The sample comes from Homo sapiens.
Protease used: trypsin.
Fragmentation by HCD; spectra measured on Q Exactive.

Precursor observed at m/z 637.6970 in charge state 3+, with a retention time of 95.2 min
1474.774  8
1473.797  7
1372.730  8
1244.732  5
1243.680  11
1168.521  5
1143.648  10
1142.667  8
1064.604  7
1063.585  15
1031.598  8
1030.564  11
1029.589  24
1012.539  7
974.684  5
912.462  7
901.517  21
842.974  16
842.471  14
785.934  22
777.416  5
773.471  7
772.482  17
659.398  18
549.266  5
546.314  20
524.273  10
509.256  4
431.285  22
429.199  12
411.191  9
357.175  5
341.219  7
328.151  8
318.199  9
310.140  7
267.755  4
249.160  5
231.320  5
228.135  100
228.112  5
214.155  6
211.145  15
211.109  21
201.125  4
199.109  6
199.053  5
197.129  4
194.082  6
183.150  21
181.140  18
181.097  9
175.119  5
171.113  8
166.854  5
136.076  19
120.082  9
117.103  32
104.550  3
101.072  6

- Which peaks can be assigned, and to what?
  181.140 y1 +R[+6.0201]; 318.199 y2 +H; 431.285 y3 +L; 546.314 y4 +D; 659.398 y5 +L; 772.482 y6 +L; 901.517 y7 +E; 1029.589 y8 +Q; 1142.667 y9 +L; 1473.797 y12 +TET; 785.934 y13^2+ +P; 842.471 y14^2+ +L; 228.135 b2 +VQ; 341.219 b3 +L; 1012.539 y8-17; 777.416 y13-17^2+; 211.109 b2-17; 171.113 PT-28 internal; 181.097 PT-18 internal; 183.150 LP-28 internal; 199.109 PT internal; 211.145 LP internal; 310.140 PTE-18 internal; 328.151 PTE internal; 429.199 PTET internal; 101.072 immonium Q; 842.974 y14^2+ 13C

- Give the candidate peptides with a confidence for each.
  * VQLPTETLQELLDLHR[+6.0201]: confident, 99%